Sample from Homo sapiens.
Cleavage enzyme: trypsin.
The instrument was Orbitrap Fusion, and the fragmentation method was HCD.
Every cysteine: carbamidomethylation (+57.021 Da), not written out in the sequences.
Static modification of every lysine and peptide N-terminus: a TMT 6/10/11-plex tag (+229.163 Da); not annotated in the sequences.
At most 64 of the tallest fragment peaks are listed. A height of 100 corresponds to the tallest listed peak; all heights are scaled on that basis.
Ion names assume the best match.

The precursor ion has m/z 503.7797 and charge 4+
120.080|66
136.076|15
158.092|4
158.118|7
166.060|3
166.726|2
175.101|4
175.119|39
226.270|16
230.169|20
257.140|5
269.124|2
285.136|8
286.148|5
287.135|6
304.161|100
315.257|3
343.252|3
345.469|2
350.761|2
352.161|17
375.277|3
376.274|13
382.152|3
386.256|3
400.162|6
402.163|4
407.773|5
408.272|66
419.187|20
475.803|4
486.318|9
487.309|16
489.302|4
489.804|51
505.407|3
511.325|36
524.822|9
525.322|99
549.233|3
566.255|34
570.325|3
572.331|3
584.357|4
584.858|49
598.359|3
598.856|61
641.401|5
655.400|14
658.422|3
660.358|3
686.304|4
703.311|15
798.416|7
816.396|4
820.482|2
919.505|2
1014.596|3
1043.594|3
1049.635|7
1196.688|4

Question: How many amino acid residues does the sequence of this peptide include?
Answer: Residues: 12.

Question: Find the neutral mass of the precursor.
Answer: The m/z less the proton mass (1.00728), all multiplied by 4, is 2011.090 Da.

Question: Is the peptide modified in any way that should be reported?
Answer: Negative.

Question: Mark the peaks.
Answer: 175.119: y1 +R | 304.161: y2 +E | 419.187: y3 +D | 566.255: y4 +F | 703.311: y5 +H | 352.161: y5^2+ | 816.396: y6 +I | 343.252: b1 +L | 350.761: b2^2+ +K | 408.272: b3^2+ +D | 489.804: b4^2+ +Y | 1049.635: b5 +A | 525.322: b5^2+ | 598.856: b6^2+ +F | 655.400: b7^2+ +I | 570.325: b10^3+ +HFD | 919.505: b11^2+ +E | 158.092: y1-NH3 | 286.148: y2-H2O | 287.135: y2-NH3 | 402.163: y3-NH3 | 549.233: y4-NH3 | 315.257: a1 | 257.140: HF-CO internal | 285.136: HF internal | 400.162: HFD internal | 120.080: immonium F | 136.076: immonium Y | 230.169: cleaved tag

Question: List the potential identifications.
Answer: LKDYAFIHFDER
Confidence in the match: 0.99

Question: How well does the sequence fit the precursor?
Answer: Taking 503.7806 as the calculated m/z, the error equals -1.8 ppm.